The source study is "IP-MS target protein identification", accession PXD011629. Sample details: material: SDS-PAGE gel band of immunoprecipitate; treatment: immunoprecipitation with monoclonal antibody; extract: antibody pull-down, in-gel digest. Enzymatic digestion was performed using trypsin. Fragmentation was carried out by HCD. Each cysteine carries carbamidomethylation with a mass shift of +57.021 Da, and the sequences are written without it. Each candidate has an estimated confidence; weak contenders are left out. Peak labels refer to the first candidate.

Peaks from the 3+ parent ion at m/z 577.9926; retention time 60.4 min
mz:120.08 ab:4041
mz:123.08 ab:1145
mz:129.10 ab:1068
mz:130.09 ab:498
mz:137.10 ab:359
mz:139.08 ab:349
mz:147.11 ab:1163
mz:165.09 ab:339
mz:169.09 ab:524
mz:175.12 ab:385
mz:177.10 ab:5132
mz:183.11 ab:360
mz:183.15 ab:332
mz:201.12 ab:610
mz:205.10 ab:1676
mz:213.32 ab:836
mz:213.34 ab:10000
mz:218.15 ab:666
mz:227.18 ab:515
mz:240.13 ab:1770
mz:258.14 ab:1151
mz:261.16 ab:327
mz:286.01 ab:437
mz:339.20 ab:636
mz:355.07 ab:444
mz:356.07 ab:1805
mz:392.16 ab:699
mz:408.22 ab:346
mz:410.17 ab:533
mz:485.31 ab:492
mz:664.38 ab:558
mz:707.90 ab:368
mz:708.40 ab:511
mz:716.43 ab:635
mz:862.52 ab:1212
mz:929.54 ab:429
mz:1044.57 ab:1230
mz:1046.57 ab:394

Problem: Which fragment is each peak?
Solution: y1 at 147.11, y2 at 218.15, y6 at 716.43, y8 at 929.54, y9 at 1044.57, y12(2+) at 664.38, y13(2+) at 707.90, b2 at 205.10, y1-H2O at 129.10, y1-NH3 at 130.09, y2-NH3 at 201.12, a2 at 177.10, internal LSG-H2O at 240.13, internal LSG at 258.14, Imm-F at 120.08, y13(2+) 13C at 708.40

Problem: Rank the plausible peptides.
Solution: GFLSGLLDNVKQELAK
Estimated confidence: 0.99